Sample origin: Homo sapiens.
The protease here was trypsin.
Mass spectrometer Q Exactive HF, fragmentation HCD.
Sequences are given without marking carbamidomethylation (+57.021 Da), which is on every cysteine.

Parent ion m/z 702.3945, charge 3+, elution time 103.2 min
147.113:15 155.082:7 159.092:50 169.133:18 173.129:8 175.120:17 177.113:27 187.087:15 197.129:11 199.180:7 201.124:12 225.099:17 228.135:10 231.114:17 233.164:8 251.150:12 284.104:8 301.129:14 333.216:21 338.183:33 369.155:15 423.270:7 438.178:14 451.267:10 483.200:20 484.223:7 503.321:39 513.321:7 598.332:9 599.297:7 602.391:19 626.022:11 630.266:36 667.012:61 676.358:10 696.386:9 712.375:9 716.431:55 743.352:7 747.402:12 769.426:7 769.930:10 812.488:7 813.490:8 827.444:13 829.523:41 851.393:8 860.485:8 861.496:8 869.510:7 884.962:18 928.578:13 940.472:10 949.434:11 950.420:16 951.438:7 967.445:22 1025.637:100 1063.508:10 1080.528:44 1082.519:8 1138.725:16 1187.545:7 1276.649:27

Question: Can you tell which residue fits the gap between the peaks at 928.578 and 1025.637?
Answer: The peaks are 97.059 apart, matching proline (P) with residue mass 97.053.

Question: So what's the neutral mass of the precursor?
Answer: It is 2104.162 Da, since (m/z − 1.00728) × 3 gives that value.

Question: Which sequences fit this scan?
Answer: [Gln->pyro-Glu]-QAWNFLSHLPVINVGISVK
Confidence: 0.99

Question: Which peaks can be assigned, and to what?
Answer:
m/z 147.113: y1
m/z 155.082: a2
m/z 159.092: Imm-W
m/z 169.133: PV-CO internal
m/z 173.129: LS-CO internal
m/z 197.129: PV internal
m/z 201.124: LS internal
m/z 225.099: SH internal
m/z 228.135: IN internal
m/z 251.150: HL internal
m/z 301.129: WN internal
m/z 333.216: y3
m/z 338.183: LSH internal
m/z 369.155: b3
m/z 451.267: LSHL internal
m/z 483.200: b4
m/z 484.223: b8++
m/z 503.321: y5
m/z 513.321: y10++
m/z 602.391: y6
m/z 630.266: b5
m/z 696.386: prec-H2O+++
m/z 716.431: y7
m/z 743.352: b6
m/z 812.488: y8-NH3
m/z 829.523: y8
m/z 860.485: y16-NH3++
m/z 928.578: y9
m/z 949.434: b8-H2O
m/z 950.420: b8-NH3
m/z 967.445: b8
m/z 1025.637: y10
m/z 1063.508: b9-NH3
m/z 1080.528: b9
m/z 1138.725: y11
m/z 1276.649: b11

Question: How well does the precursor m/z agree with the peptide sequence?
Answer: theoretical_mz=702.3896; error=+7.0 ppm.

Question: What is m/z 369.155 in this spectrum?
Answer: The ion b3 gives the peak at m/z 369.155; it corresponds to the first 3 residues (QAW), charge 1+.

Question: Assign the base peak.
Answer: The signal at m/z 1025.637 corresponds to y10, namely the last 10 residues (PVINVGISVK), charge 1+.